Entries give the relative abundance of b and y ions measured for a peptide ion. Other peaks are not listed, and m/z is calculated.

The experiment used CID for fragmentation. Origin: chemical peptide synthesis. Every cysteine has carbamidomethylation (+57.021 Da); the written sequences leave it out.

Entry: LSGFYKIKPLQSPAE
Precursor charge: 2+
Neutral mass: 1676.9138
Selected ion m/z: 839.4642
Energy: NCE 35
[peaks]
1564.837 | 2 = y(14)
1530.868 | 1 = b(14)
1477.805 | 11 = y(13)
1459.831 | 1 = b(13)
1420.783 | 10 = y(12)
1362.778 | 451 = b(12)
1275.746 | 412 = b(11)
1273.715 | 199 = y(11)
1147.687 | 145 = b(10)
1110.652 | 340 = y(10)
1034.603 | 33 = b(9)
982.557 | 479 = y(9)
937.551 | 495 = b(8)
869.473 | 637 = y(8)
809.456 | 895 = b(7)
782.922 | 187 = y(14) 2+
765.938 | 344 = b(14) 2+
741.378 | 1000 = y(7)
739.406 | 208 = y(13) 2+
730.419 | 80 = b(13) 2+
710.895 | 63 = y(12) 2+
696.372 | 173 = b(6)
681.893 | 94 = b(12) 2+
644.325 | 27 = y(6)
638.377 | 36 = b(11) 2+
637.361 | 76 = y(11) 2+
574.347 | 8 = b(10) 2+
568.277 | 146 = b(5)
531.241 | 37 = y(5)
469.279 | 3 = b(8) 2+
435.240 | 5 = y(8) 2+
405.231 | 54 = b(7) 2+
405.213 | 54 = b(4)
403.182 | 178 = y(4)
316.150 | 228 = y(3)
258.145 | 9 = b(3)
//

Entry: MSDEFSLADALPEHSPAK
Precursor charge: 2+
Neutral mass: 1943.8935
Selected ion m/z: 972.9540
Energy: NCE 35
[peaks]
1813.860 | 2 = y(17)
1798.795 | 13 = b(17)
1727.758 | 4 = b(16)
1726.828 | 2 = y(16)
1630.705 | 76 = b(15)
1611.801 | 2 = y(15)
1543.673 | 67 = b(14)
1482.759 | 46 = y(14)
1406.614 | 6 = b(13)
1335.690 | 198 = y(13)
1277.572 | 4 = b(12)
1248.658 | 124 = y(12)
1180.519 | 142 = b(11)
1135.574 | 416 = y(11)
1067.435 | 94 = b(10)
1064.537 | 367 = y(10)
996.398 | 70 = b(9)
949.510 | 364 = y(9)
907.434 | 38 = y(17) 2+
899.901 | 7 = b(17) 2+
881.371 | 55 = b(8)
878.473 | 231 = y(8)
864.383 | 48 = b(16) 2+
863.918 | 85 = y(16) 2+
810.334 | 39 = b(7)
806.404 | 119 = y(15) 2+
772.340 | 5 = b(14) 2+
765.389 | 1000 = y(7)
741.883 | 62 = y(14) 2+
697.250 | 15 = b(6)
668.349 | 42 = y(13) 2+
668.336 | 42 = y(6)
624.833 | 2 = y(12) 2+
610.218 | 28 = b(5)
568.291 | 6 = y(11) 2+
539.294 | 49 = y(5)
475.259 | 1 = y(9) 2+
463.149 | 20 = b(4)
402.235 | 54 = y(4)
334.107 | 9 = b(3)
315.203 | 32 = y(3)
//

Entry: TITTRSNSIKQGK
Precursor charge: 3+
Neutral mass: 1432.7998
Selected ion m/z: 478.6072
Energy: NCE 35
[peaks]
1102.621 | 1 = b(10)
974.527 | 2 = b(9)
861.479 | 12 = y(8)
861.442 | 12 = b(8)
774.447 | 8 = y(7)
774.410 | 8 = b(7)
666.883 | 25 = y(12) 2+
660.404 | 11 = y(6)
660.367 | 11 = b(6)
644.354 | 21 = b(12) 2+
615.844 | 6 = b(11) 2+
610.341 | 1000 = y(11) 2+
573.372 | 33 = y(5)
573.336 | 33 = b(5)
559.817 | 65 = y(10) 2+
551.814 | 6 = b(10) 2+
509.294 | 9 = y(9) 2+
460.288 | 54 = y(4)
431.243 | 16 = y(8) 2+
431.225 | 16 = b(8) 2+
417.234 | 8 = b(4)
387.727 | 4 = y(7) 2+
387.709 | 4 = b(7) 2+
332.193 | 6 = y(3)
316.187 | 6 = b(3)
287.190 | 3 = y(5) 2+
287.171 | 3 = b(5) 2+
215.139 | 86 = b(2)
204.134 | 1 = y(2)
147.113 | 2 = y(1)
//

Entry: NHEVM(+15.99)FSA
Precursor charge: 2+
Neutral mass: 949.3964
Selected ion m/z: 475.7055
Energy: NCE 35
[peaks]
861.356 | 19 = b(7)
836.361 | 1 = y(7)
774.324 | 158 = b(6)
699.302 | 2 = y(6)
627.255 | 176 = b(5)
570.259 | 1 = y(5)
480.220 | 3 = b(4)
471.191 | 1 = y(4)
431.182 | 1000 = b(7) 2+
387.666 | 33 = b(6) 2+
381.152 | 10 = b(3)
324.155 | 77 = y(3)
314.131 | 4 = b(5) 2+
252.109 | 6 = b(2)
177.087 | 46 = y(2)
//

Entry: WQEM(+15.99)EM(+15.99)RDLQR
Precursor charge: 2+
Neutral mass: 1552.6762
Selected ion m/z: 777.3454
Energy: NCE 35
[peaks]
1379.572 | 172 = b(10)
1251.513 | 80 = b(9)
1138.429 | 805 = b(8)
1023.402 | 90 = b(7)
963.468 | 21 = y(7)
867.301 | 8 = b(6)
834.425 | 221 = y(6)
720.266 | 89 = b(5)
690.290 | 294 = b(10) 2+
687.390 | 138 = y(5)
684.306 | 45 = y(10) 2+
620.276 | 230 = y(9) 2+
591.223 | 426 = b(4)
555.755 | 345 = y(8) 2+
531.289 | 127 = y(4)
512.205 | 16 = b(7) 2+
482.237 | 46 = y(7) 2+
444.188 | 48 = b(3)
416.262 | 1000 = y(3)
315.145 | 64 = b(2)
303.178 | 50 = y(2)
//

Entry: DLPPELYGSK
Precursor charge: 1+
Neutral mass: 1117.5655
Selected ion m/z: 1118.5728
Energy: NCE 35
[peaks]
1003.546 | 611 = y(9)
972.467 | 59 = b(9)
890.462 | 1000 = y(8)
885.435 | 31 = b(8)
828.414 | 64 = b(7)
793.409 | 77 = y(7)
696.356 | 12 = y(6)
665.350 | 21 = b(6)
567.314 | 70 = y(5)
552.266 | 10 = b(5)
454.230 | 47 = y(4)
423.224 | 2 = b(4)
//